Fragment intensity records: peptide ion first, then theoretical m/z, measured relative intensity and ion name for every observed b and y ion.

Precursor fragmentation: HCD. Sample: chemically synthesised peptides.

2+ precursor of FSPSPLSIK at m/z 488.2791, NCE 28
147.1128  2 [y1]
235.1077  20 [b2]
260.1969  1 [y2]
279.1865  2 [y5++]
347.2289  2 [y3]
371.2289  100 [y7++]
414.7449  5 [y8++]
557.3657  22 [y5]
644.3978  9 [y6]
741.4505  59 [y7]
828.4825  5 [y8]

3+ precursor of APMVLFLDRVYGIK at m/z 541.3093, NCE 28
147.1128  7 [y1]
169.0972  17 [b2]
300.1376  6 [b3]
317.2183  2 [y3]
368.2292  2 [y6++]
399.2061  4 [b4]
482.2847  2 [y8++]
555.8190  17 [y9++]
612.3610  48 [y10++]
661.8952  63 [y11++]
727.4154  100 [y12++]
735.4512  2 [y6]
775.9418  20 [y13++]
1110.6306  2 [y9]

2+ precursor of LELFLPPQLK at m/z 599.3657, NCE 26
147.1128  1 [y1]
243.1339  45 [b2]
348.2262  2 [y6++]
356.2180  23 [b3]
478.3024  5 [y8++]
485.3082  3 [y4]
503.2864  20 [b4]
582.3610  100 [y5]
616.3705  10 [b5]
695.4450  32 [y6]
842.5134  32 [y7]
955.5975  33 [y8]
1084.6401  2 [y9]

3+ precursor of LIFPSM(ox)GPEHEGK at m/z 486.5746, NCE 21
204.1343  1 [y2]
227.1754  20 [b2]
374.2438  3 [b3]
494.2137  2 [y9++]
542.7401  36 [y10++]
616.2742  100 [y11++]
672.8163  4 [y12++]

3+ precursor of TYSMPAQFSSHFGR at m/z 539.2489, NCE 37
175.1190  13 [y1]
232.1404  22 [y2]
258.6375  6 [y4++]
265.1183  57 [b2]
302.1535  4 [y5++]
345.6695  4 [y6++]
352.1503  32 [b3]
379.2088  31 [y3]
419.2037  9 [y7++]
483.2330  13 [y8++]
516.2678  25 [y4]
518.7516  22 [y9++]
567.2780  74 [y10++]
603.2997  34 [y5]
632.7982  5 [y11++]
690.3318  88 [y6]
837.4002  100 [y7]
965.4588  50 [y8]
1036.4958  47 [y9]
1133.5487  44 [y10]

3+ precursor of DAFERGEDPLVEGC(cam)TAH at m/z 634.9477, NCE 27
156.0768  40 [y1]
187.0713  9 [b2]
227.1139  12 [y2]
334.1397  3 [b3]
337.6318  1 [y6++]
387.1660  15 [y7++]
460.6909  9 [b8++]
488.1922  6 [y4]
492.2344  22 [y9++]
509.2173  61 [b9++]
545.2137  72 [y5]
549.7479  1 [y10++]
565.7593  23 [b10++]
615.2935  14 [b11++]
619.2834  4 [b5]
674.2562  100 [y6]
679.8148  3 [b12++]
773.3246  70 [y7]
785.3517  5 [y14++]
805.3475  11 [b7]
858.8859  8 [y15++]
886.4088  4 [y8]
920.3745  60 [b8]
983.4615  4 [y9]
1017.4272  18 [b9]
1130.5112  50 [b10]
1229.5797  3 [b11]

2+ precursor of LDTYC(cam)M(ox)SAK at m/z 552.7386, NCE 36
147.1128  18 [y1]
218.1499  14 [y2]
229.1183  92 [b2]
305.1819  39 [y3]
306.6276  2 [y5++]
330.1660  14 [b3]
388.1593  13 [y6++]
438.6831  2 [y7++]
452.2173  32 [y4]
612.2480  100 [y5]
775.3113  49 [y6]
876.3590  52 [y7]
991.3859  41 [y8]

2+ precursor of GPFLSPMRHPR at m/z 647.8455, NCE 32
155.0815  64 [b2]
175.1190  57 [y1]
272.1717  65 [y2]
302.1499  100 [b3]
397.2161  18 [y6++]
409.2306  45 [y3]
415.2340  14 [b4]
440.7321  23 [y7++]
497.2742  18 [y8++]
502.2660  25 [b5]
570.8084  10 [y9++]
619.3348  25 [y10++]
793.4250  33 [y6]
880.4570  34 [y7]
886.4604  31 [b8]
993.5411  8 [y8]
1023.5193  50 [b9]
1120.5720  10 [b10]

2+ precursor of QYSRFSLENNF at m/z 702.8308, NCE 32
166.0863  44 [y1]
280.1292  33 [y2]
292.1292  15 [b2]
394.1721  8 [y3]
506.2484  7 [b8++]
535.2623  17 [b4]
563.2698  10 [b9++]
620.2913  18 [b10++]
682.3307  10 [b5]
769.3628  29 [b6]
882.4468  47 [b7]
1011.4894  100 [b8]
1113.5323  33 [y9]
1125.5323  54 [b9]
1239.5753  10 [b10]

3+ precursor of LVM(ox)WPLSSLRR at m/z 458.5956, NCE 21
213.1598  13 [b2]
360.1952  6 [b3]
414.7561  9 [y7++]
507.7958  27 [y8++]
581.3135  100 [y9++]
630.8477  13 [y10++]